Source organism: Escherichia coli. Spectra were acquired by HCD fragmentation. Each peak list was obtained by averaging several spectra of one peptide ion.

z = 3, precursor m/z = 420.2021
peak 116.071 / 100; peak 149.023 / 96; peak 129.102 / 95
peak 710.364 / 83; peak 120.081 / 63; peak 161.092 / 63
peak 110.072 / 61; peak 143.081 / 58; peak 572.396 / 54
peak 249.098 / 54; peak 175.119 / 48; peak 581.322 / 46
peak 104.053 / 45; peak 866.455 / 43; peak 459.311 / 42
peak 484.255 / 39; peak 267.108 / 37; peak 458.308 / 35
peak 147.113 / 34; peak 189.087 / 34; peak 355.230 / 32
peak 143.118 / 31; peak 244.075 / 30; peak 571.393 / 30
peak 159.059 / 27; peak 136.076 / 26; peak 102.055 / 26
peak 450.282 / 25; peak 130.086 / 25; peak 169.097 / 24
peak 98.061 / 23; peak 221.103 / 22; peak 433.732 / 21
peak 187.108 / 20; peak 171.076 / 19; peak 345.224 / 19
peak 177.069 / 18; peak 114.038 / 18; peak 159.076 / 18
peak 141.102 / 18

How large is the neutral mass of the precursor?
Subtract 1.00728 from the m/z and multiply the result by 3: 1257.584 Da.

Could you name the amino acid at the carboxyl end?
K (lysine).

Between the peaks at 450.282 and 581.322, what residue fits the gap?
The separation is 131.040, consistent with methionine (M) at residue mass 131.040.

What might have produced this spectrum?
1. STCTGVEMFRK: 99%

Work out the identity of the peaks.
147.11 [y1]; 450.28 [y3]; 581.32 [y4]; 710.36 [y5]; 866.46 [y7]; 433.73 [y7²⁺]; 484.26 [y8²⁺]; 189.09 [b2]; 129.10 [y1-H2O]; 130.09 [y1-NH3]; 171.08 [b2-H2O]; 161.09 [a2]; 102.06 [imm. E]; 104.05 [imm. M]; 120.08 [imm. F]

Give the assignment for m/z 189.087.
The peak at m/z 189.087 is the ion b2, which here means the first 2 residues (ST), charge 1+.